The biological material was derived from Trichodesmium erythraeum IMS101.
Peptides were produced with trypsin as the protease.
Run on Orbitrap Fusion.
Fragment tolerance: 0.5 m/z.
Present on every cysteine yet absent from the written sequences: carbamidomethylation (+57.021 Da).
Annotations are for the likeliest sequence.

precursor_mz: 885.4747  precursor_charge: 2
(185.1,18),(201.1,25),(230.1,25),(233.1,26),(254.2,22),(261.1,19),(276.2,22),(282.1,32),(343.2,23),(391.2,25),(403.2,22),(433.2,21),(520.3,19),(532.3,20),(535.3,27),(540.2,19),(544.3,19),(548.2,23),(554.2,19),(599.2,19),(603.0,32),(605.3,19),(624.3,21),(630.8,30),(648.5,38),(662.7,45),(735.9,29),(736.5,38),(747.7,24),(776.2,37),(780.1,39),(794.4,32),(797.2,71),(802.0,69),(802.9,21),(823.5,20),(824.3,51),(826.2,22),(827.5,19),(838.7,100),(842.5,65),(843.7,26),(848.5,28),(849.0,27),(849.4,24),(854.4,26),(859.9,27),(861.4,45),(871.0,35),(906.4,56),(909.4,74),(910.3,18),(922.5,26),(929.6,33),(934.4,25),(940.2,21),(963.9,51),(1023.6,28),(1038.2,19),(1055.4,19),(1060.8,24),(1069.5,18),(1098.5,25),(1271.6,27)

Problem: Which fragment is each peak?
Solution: 201.1 (b2) | 276.2 (y2-H2O) | 282.1 (b3-H2O) | 343.2 (a4) | 391.2 (y3) | 535.3 (y5) | 648.5 (y6) | 735.9 (y14++) | 747.7 (y7) | 848.5 (y8) | 922.5 (b9) | 1023.6 (b10) | 1098.5 (y10)

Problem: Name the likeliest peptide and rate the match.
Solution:
1. VTVAEGDHITVLSGPFK: almost certain

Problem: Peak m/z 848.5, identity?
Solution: The annotation at m/z 848.5 is y8, which stands for the last 8 residues (TVLSGPFK), charge 1+.